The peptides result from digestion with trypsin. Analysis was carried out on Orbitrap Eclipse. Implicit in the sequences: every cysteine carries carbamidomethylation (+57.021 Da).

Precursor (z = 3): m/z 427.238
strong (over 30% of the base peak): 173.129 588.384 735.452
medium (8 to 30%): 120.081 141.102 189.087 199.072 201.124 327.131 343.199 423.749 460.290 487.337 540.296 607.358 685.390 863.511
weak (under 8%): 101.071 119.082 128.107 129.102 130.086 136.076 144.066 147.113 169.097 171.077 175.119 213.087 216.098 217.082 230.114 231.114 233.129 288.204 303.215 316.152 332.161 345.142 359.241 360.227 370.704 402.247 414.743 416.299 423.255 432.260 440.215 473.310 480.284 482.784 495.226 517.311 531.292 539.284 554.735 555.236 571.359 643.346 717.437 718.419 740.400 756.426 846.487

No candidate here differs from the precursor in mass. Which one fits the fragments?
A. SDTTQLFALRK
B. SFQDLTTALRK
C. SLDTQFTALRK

Candidate C.

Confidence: 0.99
Assigned peaks:
* 147.11 = y1
* 303.22 = y2
* 416.30 = y3
* 487.34 = y4
* 588.38 = y5
* 735.45 = y6
* 863.51 = y7
* 432.26 = y7^2
* 482.78 = y8^2
* 540.30 = y9^2
* 201.12 = b2
* 316.15 = b3
* 129.10 = y1-18
* 130.09 = y1-17
* 571.36 = y5-17
* 717.44 = y6-18
* 846.49 = y7-17
* 423.26 = y7-18^2
* 423.75 = y7-17^2
* 531.29 = y9-18^2
* 173.13 = a2
* 189.09 = int DT-28
* 199.07 = int DT-18
* 217.08 = int DT
* 230.11 = int TQ
* 327.13 = int DTQ-18
* 345.14 = int DTQ
* 101.07 = Imm-Q
* 120.08 = Imm-F